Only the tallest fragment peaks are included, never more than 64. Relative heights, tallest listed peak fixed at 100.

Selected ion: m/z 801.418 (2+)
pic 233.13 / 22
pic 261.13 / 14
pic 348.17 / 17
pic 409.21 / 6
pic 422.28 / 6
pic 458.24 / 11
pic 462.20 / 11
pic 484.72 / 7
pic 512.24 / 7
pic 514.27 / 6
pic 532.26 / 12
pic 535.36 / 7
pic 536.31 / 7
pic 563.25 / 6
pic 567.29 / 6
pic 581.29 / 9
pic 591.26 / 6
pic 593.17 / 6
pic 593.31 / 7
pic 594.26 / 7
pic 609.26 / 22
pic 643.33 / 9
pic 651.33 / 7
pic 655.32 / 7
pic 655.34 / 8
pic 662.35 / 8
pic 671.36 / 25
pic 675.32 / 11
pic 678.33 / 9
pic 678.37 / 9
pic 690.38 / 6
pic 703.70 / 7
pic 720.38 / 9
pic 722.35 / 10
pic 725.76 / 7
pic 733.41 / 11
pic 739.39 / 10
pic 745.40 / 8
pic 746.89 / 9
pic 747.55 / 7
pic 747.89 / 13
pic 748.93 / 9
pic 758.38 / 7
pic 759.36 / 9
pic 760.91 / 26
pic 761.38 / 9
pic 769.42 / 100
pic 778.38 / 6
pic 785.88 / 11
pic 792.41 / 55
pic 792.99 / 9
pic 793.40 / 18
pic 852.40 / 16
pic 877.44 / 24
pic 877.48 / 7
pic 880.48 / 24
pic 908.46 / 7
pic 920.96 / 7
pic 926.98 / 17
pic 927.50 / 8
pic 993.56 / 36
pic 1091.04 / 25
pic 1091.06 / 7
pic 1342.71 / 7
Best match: M[Oxidation]LSNFLTEDLFKK 99%
Modified residues: oxidation on M1
Chemical formula: C73H116N16O22S
Calculated mass: 1600.8171 Da
Bonds covered: 7 of 12
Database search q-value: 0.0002
Neutral mass: 1600.821 Da
Order not fixed by the main ion series: M1-L2, T7-D9, F11-K13
Labelled peaks:
769.42  p-CH4SO^2
792.41  p-H2O^2
993.56  y8
671.36  y11^2
880.48  y7
609.26  b5
233.13  a2
348.17  b3
261.13  b2
462.20  b4
722.35  b6
662.35  y11-H2O^2
535.36  y4
422.28  y3
591.26  b5-H2O

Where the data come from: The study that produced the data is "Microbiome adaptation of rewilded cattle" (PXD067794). This one is from Bos taurus. Sample details: material: feces; setting: rewilded free-ranging herd, forest and coastal foraging; extract: microbial cell protein, in-gel tryptic digest. Proteins were cut into peptides with trypsin. The spectra were recorded on timsTOF Pro.